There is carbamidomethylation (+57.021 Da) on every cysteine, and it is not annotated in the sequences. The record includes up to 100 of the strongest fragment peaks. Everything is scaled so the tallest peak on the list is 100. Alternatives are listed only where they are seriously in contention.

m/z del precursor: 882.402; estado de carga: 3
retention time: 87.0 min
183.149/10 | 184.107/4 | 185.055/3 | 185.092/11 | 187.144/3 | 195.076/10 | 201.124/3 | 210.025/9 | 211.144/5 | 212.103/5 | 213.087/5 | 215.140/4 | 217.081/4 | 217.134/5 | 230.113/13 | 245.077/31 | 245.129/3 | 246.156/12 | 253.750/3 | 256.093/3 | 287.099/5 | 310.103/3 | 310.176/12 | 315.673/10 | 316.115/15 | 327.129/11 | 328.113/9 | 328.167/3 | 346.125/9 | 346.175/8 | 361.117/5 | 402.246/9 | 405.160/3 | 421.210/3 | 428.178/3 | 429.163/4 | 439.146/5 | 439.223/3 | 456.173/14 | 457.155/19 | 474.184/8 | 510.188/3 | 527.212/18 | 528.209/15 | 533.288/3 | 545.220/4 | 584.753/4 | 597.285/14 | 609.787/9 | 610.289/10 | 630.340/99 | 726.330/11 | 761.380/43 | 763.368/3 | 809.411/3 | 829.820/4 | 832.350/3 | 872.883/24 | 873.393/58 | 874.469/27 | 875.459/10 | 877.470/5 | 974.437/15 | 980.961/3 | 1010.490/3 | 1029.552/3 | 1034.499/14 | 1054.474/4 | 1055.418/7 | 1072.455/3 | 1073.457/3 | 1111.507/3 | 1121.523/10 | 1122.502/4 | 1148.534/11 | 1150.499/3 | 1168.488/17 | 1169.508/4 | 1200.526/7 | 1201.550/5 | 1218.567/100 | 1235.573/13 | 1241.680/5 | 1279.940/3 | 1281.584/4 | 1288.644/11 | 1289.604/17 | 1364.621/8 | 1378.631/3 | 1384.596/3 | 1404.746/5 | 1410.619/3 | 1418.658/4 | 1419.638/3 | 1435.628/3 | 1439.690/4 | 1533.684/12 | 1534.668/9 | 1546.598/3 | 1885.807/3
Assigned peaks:
246.156	y2 +AR
402.246	y4 +GV
533.288	y5 +M
630.340	y6 +P
315.673	y6^2
761.380	y7 +M
874.469	y8 +L
1034.499	y9 +C
1148.534	y10 +N
1235.573	y11 +S
1364.621	y12 +E
1169.508	y20^2
211.144	b2 +LP
809.411	b7
1168.488	b10 +EDD
584.753	b10^2
1281.584	b11 +I
1410.619	b12 +E
1200.526	b21^2
1150.499	b10-18
183.149	a2
217.081	internal ES
245.077	internal ED
405.160	internal CLM
Best hit: LPPKEEDEDDIESNCLMPMGVAR - 0.99
Theoretical neutral mass: 2644.1819 Da; Share of listed intensity explained: 34%; Cleavages seen: 14 of 22; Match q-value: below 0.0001; Protein: C2 domain-containing protein (NEMVEDRAFT_v1g98802, A7RZG6); Protein positions: 141-163; Organism: Nematostella vectensis; Measured neutral mass: 2644.184 Da; Residues whose order the peaks leave open: L1-P2, K4-D7, E8-D10, G20-V21, A22-R23
Looks chimeric with: QTDEAPFTFEGTEYK, charge 2, m/z 881.89; its peaks: b2 230.113, y2 310.176, y3 439.223, b4 474.184, b5 545.220, y5 597.285, y6 726.330, y9 1121.523, y10 1218.567, y11 1289.604, y12 1418.658, y13 1533.684

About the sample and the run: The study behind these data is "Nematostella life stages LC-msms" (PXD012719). Sample organism: Nematostella vectensis. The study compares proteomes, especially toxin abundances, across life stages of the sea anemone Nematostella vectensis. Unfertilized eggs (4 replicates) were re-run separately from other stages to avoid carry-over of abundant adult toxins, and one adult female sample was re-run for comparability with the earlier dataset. The digest was prepared with trypsin. Which instrument and fragmentation? Q Exactive and HCD.